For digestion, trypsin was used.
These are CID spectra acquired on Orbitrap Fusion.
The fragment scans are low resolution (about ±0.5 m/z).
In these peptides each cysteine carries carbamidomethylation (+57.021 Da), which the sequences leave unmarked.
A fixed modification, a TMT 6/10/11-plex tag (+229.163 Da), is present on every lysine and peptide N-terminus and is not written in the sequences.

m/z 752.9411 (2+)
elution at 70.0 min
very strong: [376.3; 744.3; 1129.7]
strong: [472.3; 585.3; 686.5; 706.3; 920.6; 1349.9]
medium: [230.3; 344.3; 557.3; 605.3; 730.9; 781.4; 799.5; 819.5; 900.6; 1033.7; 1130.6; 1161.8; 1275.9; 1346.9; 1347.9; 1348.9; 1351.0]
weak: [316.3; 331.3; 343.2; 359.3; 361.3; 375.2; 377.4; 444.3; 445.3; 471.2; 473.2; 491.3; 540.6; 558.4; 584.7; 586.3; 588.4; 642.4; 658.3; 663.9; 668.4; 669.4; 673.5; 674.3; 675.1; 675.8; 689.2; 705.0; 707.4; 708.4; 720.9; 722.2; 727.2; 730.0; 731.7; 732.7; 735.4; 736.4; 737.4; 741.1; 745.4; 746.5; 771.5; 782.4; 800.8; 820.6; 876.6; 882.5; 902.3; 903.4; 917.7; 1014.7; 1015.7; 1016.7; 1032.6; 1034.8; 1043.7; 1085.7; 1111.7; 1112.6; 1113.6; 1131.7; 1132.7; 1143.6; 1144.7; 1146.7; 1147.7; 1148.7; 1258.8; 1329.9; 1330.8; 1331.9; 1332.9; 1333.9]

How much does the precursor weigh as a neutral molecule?
In daltons, 1503.868, from (m/z − 1.00728) × 2.

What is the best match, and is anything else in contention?
NQITITNDK (confidence 99%)

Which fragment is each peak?
316.3 a_1+, 344.3 b_1+, 359.3 y_1-NH3+, 376.3 y_1+, 377.4 y_1+ 13C, 444.3 a_2+, 472.3 b_2+, 473.2 b_2+ 13C, 491.3 y_2+, 557.3 a_3+, 585.3 b_3+, 586.3 b_3+ 13C, 605.3 y_3+, 668.4 b_4-H2O+, 686.5 b_4+, 706.3 y_4+, 707.4 y_4+ 13C, 744.3 precursor-H2O++, 781.4 b_5-H2O+, 799.5 b_5+, 819.5 y_5+, 820.6 y_5+ 13C, 900.6 b_6+, 920.6 y_6+, 1014.7 b_7+, 1016.7 y_7-NH3+, 1033.7 y_7+, 1034.8 y_7+ 13C, 1112.6 b_8-NH3+, 1113.6 b_8-NH3+ 13C, 1129.7 b_8+, 1130.6 b_8+ 13C, 1144.7 y_8-NH3+, 1161.8 y_8+